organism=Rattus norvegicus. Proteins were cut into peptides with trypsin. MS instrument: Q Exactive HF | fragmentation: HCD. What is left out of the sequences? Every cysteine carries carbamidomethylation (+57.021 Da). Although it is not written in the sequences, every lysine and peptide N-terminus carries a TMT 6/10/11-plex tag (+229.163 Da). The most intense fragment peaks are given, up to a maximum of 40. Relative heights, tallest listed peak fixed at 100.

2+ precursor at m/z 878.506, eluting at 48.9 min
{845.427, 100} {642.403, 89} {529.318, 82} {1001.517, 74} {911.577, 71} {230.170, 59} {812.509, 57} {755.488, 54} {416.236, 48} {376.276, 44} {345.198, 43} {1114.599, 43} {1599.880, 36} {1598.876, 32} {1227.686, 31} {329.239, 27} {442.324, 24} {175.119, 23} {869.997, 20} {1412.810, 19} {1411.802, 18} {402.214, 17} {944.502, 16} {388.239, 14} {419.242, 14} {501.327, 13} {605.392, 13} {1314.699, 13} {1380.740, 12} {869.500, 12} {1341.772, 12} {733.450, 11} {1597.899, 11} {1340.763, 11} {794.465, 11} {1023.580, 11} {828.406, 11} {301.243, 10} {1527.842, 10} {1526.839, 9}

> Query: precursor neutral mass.
Computed: 1754.997 Da. Method: (m/z − 1.00728) × 2.

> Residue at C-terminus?
Arginine, i.e. R.

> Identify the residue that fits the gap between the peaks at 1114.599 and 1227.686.
Delta = 113.087; match: leucine or isoleucine (L/I) (residue mass 113.084).

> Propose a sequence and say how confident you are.
1. DALLLGVPAGSNPFR - 0.99

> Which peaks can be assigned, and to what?
y1 (175.12), intact tag (230.17), b1 (345.20), a2 (388.24), y3-NH3 (402.21), b2 (416.24), y3 (419.24), a3 (501.33), b3 (529.32), b4 (642.40), b5 (755.49), b6 (812.51), y8-NH3 (828.41), y8 (845.43), prec-H2O²⁺ (869.50), prec-NH3²⁺ (870.00), b7 (911.58), y9 (944.50), y10 (1001.52), y11 (1114.60), y12 (1227.69), y13 (1340.76), y13 13C (1341.77), y14 (1411.80), y14 13C (1412.81)

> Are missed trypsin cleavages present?
Zero missed sites.

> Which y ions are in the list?
y1, y3, y8, y9, y10, y11, y12, y13 and y14.